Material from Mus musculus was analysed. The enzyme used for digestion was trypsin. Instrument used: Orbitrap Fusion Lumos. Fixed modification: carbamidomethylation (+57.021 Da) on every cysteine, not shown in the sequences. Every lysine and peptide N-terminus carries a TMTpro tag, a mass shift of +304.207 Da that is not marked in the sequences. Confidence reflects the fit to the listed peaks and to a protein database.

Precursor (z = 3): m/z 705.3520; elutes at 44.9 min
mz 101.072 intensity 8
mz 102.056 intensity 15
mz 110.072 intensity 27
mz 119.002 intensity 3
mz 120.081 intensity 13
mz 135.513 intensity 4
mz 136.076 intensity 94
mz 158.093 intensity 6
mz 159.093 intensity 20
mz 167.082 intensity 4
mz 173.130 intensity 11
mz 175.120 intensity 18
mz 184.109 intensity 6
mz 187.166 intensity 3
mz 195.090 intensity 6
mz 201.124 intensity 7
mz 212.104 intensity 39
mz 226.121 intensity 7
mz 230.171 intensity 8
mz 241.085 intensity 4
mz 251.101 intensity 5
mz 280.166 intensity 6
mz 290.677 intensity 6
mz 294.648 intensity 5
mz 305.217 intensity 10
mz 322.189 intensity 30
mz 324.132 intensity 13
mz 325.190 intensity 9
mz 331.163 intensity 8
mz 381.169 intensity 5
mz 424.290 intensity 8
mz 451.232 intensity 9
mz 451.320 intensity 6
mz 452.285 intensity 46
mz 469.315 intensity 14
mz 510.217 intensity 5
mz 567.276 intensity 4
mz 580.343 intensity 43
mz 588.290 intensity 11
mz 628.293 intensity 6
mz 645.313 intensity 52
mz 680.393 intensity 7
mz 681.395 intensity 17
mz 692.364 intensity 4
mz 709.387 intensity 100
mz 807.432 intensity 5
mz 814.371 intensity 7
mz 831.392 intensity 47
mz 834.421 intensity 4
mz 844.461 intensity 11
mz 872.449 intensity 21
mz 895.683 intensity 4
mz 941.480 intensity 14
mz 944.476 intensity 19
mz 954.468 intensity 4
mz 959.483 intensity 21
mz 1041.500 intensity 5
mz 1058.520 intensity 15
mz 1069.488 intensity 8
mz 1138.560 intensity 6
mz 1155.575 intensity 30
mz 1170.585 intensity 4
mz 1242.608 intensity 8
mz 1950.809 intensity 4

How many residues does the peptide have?
It contains 14 residues.

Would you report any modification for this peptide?
No modification to report.

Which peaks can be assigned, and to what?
{"y1+": 175.120, "y2+": 322.189, "y3+": 451.232, "y3++": 226.121, "y4+": 588.290, "y4++": 294.648, "y5+": 645.313, "y6+": 831.392, "y7+": 944.476, "y8+": 1058.520, "y9+": 1155.575, "y10+": 1242.608, "b1+": 452.285, "b2+": 580.343, "b3+": 709.387, "b4+": 872.449, "b5+": 959.483, "b7+": 1170.585, "y1-NH3+": 158.093, "y6-NH3+": 814.371, "y8-NH3+": 1041.500, "b3-NH3+": 692.364, "b5-H2O+": 941.480, "a1+": 424.290, "a3+": 681.395, "a4+": 844.461, "internal PN-CO": 184.109, "internal GH": 195.090, "internal PN": 212.104, "internal GHE": 324.132, "internal PNL": 325.190, "internal WGH": 381.169, "immonium Q": 101.072, "immonium E": 102.056, "immonium H": 110.072, "immonium F": 120.081, "immonium Y": 136.076, "immonium W": 159.093, "intact tag": 305.217}

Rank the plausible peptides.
{"FQEYSPNLWGHEFR": 0.99}

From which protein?
Ephrin-B3 (Efnb3, O35393), residues 117 to 130.

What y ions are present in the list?
y1, y2, y3, y4, y5, y6, y7, y8, y9 and y10.

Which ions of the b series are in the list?
b1, b2, b3, b4, b5 and b7.

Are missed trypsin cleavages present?
The peptide contains none.